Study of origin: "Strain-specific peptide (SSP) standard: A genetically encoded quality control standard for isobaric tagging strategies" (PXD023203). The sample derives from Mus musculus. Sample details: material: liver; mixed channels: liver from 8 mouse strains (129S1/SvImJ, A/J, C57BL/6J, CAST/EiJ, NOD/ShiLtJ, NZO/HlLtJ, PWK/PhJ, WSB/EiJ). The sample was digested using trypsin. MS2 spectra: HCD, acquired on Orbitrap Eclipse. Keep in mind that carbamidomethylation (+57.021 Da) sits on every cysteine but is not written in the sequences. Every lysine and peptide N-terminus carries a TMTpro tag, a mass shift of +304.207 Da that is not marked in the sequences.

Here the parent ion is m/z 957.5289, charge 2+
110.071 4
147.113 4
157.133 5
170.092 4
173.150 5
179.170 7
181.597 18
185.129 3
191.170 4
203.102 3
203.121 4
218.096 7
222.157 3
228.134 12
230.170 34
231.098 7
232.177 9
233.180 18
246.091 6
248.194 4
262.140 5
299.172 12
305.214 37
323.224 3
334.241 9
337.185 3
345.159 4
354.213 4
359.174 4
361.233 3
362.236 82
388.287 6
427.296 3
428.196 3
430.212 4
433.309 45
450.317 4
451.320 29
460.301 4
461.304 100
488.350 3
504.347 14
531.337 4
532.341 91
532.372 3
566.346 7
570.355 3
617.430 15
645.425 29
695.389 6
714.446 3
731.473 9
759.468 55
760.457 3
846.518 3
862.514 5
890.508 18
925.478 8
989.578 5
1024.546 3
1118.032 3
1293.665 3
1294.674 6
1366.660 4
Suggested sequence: GVAINMVTEEDK
Confidence in the match: 99%
Next best: none
Formula: C70[13C]14H142N16[15N]4O27S
Theoretical neutral mass: 1913.0425 Da
Error: +0.4 ppm
Share of listed intensity explained: 77%
Organism: Mus musculus
Neutral mass: 1913.043 Da
Labelled peaks: int(AI-CO) (157.133), int(AI) (185.129), int(TE-CO) (203.102), int(NM-CO) (218.096), int(IN) (228.134), int(TE) (231.098), int(NM) (246.091), int(AIN) (299.172), tag ion (305.214), a1 (334.241), int(NMV) (345.159), int(INM) (359.174), b1 (362.236), int(AINM) (430.212), a2 (433.309), y1 (451.320), b2 (461.304), a3 (504.347), b3 (532.341), y2 (566.346), a4 (617.430), b4 (645.425), y3 (695.389), a5 (731.473), b5 (759.468), a6 (862.514), b6 (890.508), y5 (925.478), b7 (989.578), y6 (1024.546)